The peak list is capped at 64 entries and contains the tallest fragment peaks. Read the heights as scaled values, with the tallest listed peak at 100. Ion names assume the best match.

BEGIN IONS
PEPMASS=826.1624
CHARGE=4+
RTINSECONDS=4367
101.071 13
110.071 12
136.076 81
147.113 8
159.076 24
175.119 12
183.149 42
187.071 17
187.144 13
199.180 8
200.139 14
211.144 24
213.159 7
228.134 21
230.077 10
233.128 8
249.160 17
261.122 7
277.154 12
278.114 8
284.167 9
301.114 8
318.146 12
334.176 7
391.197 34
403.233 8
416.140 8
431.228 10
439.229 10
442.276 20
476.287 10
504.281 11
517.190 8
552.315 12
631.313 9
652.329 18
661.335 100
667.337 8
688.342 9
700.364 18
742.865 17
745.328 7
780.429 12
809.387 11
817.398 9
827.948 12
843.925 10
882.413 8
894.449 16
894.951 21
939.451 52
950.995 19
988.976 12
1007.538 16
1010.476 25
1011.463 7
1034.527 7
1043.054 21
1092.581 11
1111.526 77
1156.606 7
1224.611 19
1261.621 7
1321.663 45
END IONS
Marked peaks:
y1 +K 147.113
y2 +H 284.167
y5 +FAE 631.313
y7 +GH(+57.02) 882.413
y8 +Q 1010.476
y14(2+) 843.925
y15(2+) +T 894.449
y16(2+) +L 950.995
y17(2+) +L 1007.538
y18(2+) +A 1043.054
y19(2+) +V 1092.581
y20(2+) +Q 1156.606
b2 +DA 187.071
b3 +N 301.114
b4 +D 416.140
b5 +T 517.190
y18-NH3(2+) 1034.527
a2 159.076
imm. Q 101.071
imm. H 110.071
y15(2+) isotope 894.951
First choice: DANDTGSTEVQVALLTAQINHLQGH(+57.02)FAEHK
ID confidence: tentative
Other possibilities: DANDTGSTEVQVALLTAQINHLQGHFAEH(+57.02)K (doubtful); DANDTGSTEVQVALLTAQINHLQGHFAE(+57.02)HK (doubtful)
Neutral mass: 3300.620 Da

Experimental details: Enzymatic digestion was performed using trypsin. Instrument: Q Exactive HF; fragmentation: HCD.